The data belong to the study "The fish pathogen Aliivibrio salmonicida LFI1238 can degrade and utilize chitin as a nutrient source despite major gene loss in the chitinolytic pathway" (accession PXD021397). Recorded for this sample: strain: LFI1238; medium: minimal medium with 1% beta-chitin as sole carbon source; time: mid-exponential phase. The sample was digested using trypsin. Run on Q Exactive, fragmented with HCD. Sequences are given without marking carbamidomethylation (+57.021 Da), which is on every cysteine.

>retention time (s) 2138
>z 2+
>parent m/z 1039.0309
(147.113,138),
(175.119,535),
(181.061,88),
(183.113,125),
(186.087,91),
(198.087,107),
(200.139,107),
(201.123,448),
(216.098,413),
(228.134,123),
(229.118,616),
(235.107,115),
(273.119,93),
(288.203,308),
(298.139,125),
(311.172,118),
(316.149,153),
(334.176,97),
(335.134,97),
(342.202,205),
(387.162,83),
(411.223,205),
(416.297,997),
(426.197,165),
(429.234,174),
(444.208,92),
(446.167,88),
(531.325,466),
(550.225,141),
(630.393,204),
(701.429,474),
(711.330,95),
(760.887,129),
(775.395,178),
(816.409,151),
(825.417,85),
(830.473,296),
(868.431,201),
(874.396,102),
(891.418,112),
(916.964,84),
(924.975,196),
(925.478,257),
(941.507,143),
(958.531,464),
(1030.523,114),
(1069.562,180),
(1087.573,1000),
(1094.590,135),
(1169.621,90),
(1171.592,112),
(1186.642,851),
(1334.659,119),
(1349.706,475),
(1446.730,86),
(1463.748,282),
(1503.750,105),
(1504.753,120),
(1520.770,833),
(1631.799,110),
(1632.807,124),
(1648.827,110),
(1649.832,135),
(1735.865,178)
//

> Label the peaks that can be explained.
- 175.119: y1
- 288.203: y2
- 416.297: y3
- 531.325: y4
- 630.393: y5
- 701.429: y6
- 830.473: y7
- 958.531: y8
- 1087.573: y9
- 1186.642: y10
- 1349.706: y11
- 1463.748: y12
- 1520.770: y13
- 760.887: y13 2+
- 1648.827: y14
- 1735.865: y15
- 868.431: y15 2+
- 924.975: y16 2+
- 229.118: b2
- 342.202: b3
- 429.234: b4
- 891.418: b8
- 941.507: y8-NH3
- 1069.562: y9-H2O
- 1169.621: y10-NH3
- 1446.730: y12-NH3
- 1503.750: y13-NH3
- 1631.799: y14-NH3
- 816.409: y14-NH3 2+
- 411.223: b4-H2O
- 711.330: b7-NH3
- 874.396: b8-NH3
- 201.123: a2
- 1030.523: p-NH3 2+
- 186.087: internal QG
- 198.087: internal SQ-H2O
- 216.098: internal SQ
- 273.119: internal SQG
- 298.139: internal DIS-H2O
- 316.149: internal DIS
- 335.134: internal GNY
- 387.162: internal SQGN
- 444.208: internal DISQ
- 925.478: y16 2+ 13C
- 1504.753: y13-NH3 13C
- 1632.807: y14-NH3 13C
- 1649.832: y14 13C

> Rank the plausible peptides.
{"IDISQGNYVEQEAVDKLR": "high, 99%"}

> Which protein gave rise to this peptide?
Outer membrane protein assembly factor BamE (bamE, B6EKA6), residues 30 to 47.

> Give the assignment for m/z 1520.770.
The peak at m/z 1520.770 is assigned to y13, which represents the last 13 residues (GNYVEQEAVDKLR), charge 1+.

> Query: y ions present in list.
y1, y2, y3, y4, y5, y6, y7, y8, y9, y10, y11, y12, y13, y14, y15 and y16.